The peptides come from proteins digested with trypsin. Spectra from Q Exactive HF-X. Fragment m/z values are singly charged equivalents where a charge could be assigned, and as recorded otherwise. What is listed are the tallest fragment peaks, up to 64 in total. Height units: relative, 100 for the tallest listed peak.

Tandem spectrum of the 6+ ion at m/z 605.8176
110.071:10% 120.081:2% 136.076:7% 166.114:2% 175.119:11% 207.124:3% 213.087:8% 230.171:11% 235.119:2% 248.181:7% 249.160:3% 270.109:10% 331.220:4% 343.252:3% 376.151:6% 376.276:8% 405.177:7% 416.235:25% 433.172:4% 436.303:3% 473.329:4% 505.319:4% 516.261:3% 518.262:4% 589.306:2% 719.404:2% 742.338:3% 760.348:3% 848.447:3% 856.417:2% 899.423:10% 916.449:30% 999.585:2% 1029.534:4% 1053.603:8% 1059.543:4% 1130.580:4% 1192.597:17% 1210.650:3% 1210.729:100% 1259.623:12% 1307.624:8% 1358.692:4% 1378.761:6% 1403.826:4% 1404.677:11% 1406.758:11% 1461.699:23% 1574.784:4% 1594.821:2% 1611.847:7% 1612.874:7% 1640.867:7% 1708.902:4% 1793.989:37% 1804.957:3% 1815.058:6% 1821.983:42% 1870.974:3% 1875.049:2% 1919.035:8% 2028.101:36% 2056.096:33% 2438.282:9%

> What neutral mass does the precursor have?
3628.862 Da = 6 × (m/z − 1.00728).

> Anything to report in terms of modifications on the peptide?
Yes. On the peptide: a TMT 6/10/11-plex tag on the N-terminus.

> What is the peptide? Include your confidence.
1. (tmt)-ADFREPNAEVPRPIPHIGPDYIPTEEERR (high)

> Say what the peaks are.
110.071: H immonium
120.081: F immonium
136.076: Y immonium
166.114: y(2) 2+
175.119: y(1)
207.124: PH-CO internal
213.087: PD internal
230.171: intact tag
235.119: PH internal
270.109: GPD internal
331.220: y(2)
376.151: PDY internal
416.235: b(2)
433.172: GPDY internal
589.306: y(4)
719.404: b(4)
742.338: PTEEER internal
848.447: b(5)
856.417: y(14) 2+
899.423: y(7)-NH3
916.449: y(7)
1029.534: y(8)
1059.543: b(7)
1130.580: b(8)
1192.597: y(9)
1210.650: b(20)-H2O 2+
1259.623: b(9)
1307.624: y(10)
1358.692: b(10)
1404.677: y(11)
1461.699: y(12)
1574.784: y(13)
1594.821: b(12)-NH3
1611.847: b(12)
1708.902: b(13)
1793.989: a(14)
1804.957: b(14)-NH3
1821.983: b(14)
1919.035: b(15)
2028.101: a(16)
2056.096: b(16)
2438.282: b(20)

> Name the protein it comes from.
OCIA domain-containing protein 1 (OCIAD1, Q9NX40), residues 5 to 33.

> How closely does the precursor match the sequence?
The expected m/z is 605.8171, making the error +0.8 ppm.

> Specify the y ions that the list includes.
y1, y2, y4, y7, y8, y9, y10, y11, y12, y13 and y14.